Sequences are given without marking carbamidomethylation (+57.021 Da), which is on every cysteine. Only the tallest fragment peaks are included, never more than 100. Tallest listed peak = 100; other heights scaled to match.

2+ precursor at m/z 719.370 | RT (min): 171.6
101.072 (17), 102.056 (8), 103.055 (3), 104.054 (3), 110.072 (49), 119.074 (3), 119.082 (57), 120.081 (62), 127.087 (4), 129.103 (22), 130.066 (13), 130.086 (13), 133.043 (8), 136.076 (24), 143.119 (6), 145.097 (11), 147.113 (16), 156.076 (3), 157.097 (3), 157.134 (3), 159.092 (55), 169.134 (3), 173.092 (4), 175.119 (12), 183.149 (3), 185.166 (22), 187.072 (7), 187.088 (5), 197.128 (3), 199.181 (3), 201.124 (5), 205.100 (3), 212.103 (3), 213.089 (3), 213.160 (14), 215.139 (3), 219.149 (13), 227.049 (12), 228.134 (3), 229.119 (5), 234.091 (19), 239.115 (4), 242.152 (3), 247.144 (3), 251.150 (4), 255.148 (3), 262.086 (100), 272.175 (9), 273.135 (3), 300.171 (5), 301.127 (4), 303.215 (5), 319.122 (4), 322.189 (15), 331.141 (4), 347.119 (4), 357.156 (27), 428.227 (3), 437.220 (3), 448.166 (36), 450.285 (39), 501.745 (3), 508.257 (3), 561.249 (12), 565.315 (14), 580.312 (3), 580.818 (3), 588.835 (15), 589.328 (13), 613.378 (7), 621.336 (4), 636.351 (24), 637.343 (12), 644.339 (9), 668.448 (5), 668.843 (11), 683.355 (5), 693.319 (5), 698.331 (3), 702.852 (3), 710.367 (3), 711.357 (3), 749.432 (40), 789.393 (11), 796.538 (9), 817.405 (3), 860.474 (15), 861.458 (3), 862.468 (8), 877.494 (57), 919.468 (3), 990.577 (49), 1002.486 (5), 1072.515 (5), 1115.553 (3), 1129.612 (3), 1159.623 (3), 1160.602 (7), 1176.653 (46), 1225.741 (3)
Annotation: b2 at 262.086, immonium F at 120.081, y7 at 877.494, immonium W at 159.092, y8 at 990.577, y9 at 1176.653, y6 at 749.432, y3 at 450.285, b3 at 448.166, y5 at 636.351, y1-H2O at 129.103, a2 at 234.091, immonium Q at 101.072, y1 at 147.113, y9^2 at 588.835, y7-NH3 at 860.474, y4 at 565.315, y1-NH3 at 130.086, b4 at 561.249, y10^2 at 668.843, internal WL-CO at 272.175, immonium C(cam) at 133.043, internal AD at 187.072, internal WL at 300.171, y2 at 303.215, internal CW at 347.119, internal CW-CO at 319.122, internal WLQ at 428.227, y9-NH3^2 isotope at 580.818, y9-NH3 at 1159.623, y9-NH3^2 at 580.312, p-H2O^2 at 710.367, internal LQ at 242.152
Assignment: TCWLQLADFRK (secure, 99%)
Elemental formula: C65H100N18O17S
Intensity explained: 58%
Cleavages seen: 10 of 10

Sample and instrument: Sample from Homo sapiens. Fragmentation type: HCD.